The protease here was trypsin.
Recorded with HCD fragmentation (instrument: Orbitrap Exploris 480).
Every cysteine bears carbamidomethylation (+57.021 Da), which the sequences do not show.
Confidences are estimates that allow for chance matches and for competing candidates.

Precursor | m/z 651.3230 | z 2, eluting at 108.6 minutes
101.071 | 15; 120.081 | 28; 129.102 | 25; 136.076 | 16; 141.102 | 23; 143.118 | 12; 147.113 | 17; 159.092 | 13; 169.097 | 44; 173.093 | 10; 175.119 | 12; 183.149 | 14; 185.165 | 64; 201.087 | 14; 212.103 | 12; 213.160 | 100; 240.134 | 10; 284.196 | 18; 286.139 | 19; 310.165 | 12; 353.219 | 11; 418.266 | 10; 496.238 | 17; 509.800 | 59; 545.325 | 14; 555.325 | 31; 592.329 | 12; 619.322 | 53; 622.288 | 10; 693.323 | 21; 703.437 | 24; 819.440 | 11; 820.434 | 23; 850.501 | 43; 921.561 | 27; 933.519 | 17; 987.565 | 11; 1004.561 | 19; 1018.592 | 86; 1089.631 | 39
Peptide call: [-17.0265]-QVGLDIAEAM[+15.9949]QK (prob. 0.90)
Mods: cyclisation to pyroglutamate on the N-terminus and oxidation on M10
Chemical formula: C55H92N14O20S
Precursor error: -1.4 ppm
Backbone bonds with an ion: 4 of 11
Measured neutral mass: 1300.631 Da
Residues the ladder does not order: Q1-D5, E8-Q11
Peak assignments:
| m/z | ion |
|---|---|
| 619.32 | prec-CH4SO++ |
| 129.10 | y1-H2O+ |
| 693.32 | y6+ |
| 147.11 | y1+ |
| 496.24 | b5+ |
| 101.07 | imm. Q |
| 240.13 | a3+ |
| 622.29 | y5+ |
Looks chimeric with: VLAPAFTAITGIK, 2+, precursor 651.39. Ions: b2+ 213.16, b3+ 284.20, y4+ 418.27, y7+ 703.44, y8+ 850.50, y10+ 1018.59, y11+ 1089.63